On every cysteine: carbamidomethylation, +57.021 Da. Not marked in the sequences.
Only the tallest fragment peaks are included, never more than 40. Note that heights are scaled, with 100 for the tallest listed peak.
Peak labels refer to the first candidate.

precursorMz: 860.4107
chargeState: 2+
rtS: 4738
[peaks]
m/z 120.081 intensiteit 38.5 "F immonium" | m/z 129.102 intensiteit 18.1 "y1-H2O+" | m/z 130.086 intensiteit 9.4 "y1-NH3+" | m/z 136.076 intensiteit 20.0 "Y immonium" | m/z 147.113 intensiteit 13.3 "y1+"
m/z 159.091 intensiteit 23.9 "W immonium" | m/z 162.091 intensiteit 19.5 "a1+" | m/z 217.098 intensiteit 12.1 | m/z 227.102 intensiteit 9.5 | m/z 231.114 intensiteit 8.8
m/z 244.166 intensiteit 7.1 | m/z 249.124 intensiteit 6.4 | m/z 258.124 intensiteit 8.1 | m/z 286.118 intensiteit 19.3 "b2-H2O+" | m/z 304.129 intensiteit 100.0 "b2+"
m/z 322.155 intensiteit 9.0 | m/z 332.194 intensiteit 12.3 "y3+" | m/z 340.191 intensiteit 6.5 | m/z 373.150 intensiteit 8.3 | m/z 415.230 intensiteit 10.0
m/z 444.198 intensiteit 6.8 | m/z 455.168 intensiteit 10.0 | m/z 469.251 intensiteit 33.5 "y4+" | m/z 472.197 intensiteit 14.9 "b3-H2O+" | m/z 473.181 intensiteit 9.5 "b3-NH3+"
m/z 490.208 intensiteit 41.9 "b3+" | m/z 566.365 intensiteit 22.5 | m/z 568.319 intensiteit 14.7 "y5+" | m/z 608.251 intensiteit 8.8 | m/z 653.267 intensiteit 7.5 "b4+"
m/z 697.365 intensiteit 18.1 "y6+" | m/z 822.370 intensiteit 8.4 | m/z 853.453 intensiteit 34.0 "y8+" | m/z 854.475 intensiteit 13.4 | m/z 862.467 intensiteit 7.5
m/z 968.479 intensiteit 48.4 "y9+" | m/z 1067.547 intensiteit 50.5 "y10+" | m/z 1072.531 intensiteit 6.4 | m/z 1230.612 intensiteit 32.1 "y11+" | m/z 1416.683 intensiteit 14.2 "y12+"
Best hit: (ac)-FNWYVDGVEVHNAK - medium, 75%; else none of these - very low, 25%

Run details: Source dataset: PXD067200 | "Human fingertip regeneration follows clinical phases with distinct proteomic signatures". The origin of the sample is Homo sapiens. Sample conditions: material: wound fluid; clinical group: fingertip amputation wound; treatment: silicone finger cap. The proteins had been digested by trypsin. Run on Q Exactive HF.